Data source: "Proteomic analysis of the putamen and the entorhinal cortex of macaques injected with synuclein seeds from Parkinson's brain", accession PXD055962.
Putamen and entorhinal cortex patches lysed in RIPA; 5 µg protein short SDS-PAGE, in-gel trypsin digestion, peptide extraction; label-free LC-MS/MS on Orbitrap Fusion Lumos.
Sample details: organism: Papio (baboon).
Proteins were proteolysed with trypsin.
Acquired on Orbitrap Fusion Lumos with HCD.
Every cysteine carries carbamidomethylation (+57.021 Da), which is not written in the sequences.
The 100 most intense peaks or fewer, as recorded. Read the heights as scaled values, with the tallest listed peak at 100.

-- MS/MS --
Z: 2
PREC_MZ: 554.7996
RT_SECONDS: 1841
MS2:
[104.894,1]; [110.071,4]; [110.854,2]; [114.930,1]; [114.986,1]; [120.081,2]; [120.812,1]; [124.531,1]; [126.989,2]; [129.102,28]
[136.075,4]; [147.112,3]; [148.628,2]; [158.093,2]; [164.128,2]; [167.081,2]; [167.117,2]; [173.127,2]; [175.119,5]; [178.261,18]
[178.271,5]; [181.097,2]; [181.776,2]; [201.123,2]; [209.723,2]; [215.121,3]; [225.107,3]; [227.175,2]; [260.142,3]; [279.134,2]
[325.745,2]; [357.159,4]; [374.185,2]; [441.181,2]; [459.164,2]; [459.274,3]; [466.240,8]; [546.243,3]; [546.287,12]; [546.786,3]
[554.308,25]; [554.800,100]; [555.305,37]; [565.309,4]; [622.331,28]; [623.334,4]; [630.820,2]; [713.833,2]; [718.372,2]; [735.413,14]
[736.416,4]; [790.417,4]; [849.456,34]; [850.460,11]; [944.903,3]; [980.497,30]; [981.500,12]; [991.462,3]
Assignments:
554.800  precursor++
555.305  precursor++ iso1
849.456  y8+
980.497  y9+
622.331  y6+
735.413  y7+
981.500  y9+ iso1
546.287  precursor-NH3++
850.460  y8+ iso1
466.240  y4+
175.119  y1+
623.334  y6+ iso1
565.309  y5+
357.159  b3-NH3+
136.075  Y immonium
736.416  y7+ iso1
546.786  precursor-NH3++ iso1
260.142  b2+
374.185  b3+
158.093  y1-NH3+
Matches:
#1 KMNLGVGAYR - confident, 99%
Monoisotopic mass: 1107.5859 Da | Explained intensity: 68% | Backbone bonds with an ion: 7 of 9 | Source protein: Aspartate aminotransferase (GOT2, A0A096NJ44) | Measured neutral mass: 1107.585 Da | Stretches of unproven order: G7-Y9